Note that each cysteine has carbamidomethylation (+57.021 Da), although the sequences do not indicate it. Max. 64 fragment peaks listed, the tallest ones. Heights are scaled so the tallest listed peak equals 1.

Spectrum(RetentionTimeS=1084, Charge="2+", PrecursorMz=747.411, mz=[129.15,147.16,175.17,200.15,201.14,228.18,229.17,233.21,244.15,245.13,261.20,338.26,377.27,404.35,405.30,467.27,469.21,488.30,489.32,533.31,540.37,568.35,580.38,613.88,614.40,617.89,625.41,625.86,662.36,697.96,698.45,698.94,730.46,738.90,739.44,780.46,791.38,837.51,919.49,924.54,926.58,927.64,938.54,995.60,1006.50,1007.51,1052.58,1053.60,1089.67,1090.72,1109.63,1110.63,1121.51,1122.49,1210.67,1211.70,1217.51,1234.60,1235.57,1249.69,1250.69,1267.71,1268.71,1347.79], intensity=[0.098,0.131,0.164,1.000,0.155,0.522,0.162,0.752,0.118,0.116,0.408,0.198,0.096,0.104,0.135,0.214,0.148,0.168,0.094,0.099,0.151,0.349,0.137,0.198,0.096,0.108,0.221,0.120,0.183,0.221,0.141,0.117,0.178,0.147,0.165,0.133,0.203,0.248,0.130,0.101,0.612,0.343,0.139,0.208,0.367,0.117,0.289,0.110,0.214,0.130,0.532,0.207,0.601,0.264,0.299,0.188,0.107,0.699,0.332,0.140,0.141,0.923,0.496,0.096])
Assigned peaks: y1-H2O 129.15, y1 147.16, a4 377.27, b4 405.30, a5 540.37, b5 568.35, y10^2+ 613.88, y12^2+ 697.96, y8 926.58, y8 13C 927.64, y9 1089.67, y9 13C 1090.72, b11-NH3 1217.51, b11 1234.60, b11 13C 1235.57, b12 1347.79
Best match: VPAHYPQIQEAIK (confidence 0.90)
Formula: C69H108N18O19; Bond coverage: 6 of 12; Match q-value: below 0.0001; Order taken from the database: P2-A3, P6-A11

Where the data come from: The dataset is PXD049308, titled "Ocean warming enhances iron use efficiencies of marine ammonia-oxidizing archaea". Organism of origin: Nitrosopumilus maritimus SCM1. Experimental condition: strain: SCM1; material: whole cells; medium: trace metal clean medium with 1 mM ammonia. Digested with trypsin. Acquisition was done on Orbitrap Fusion. MS2 resolution: low (0.5 m/z tolerance).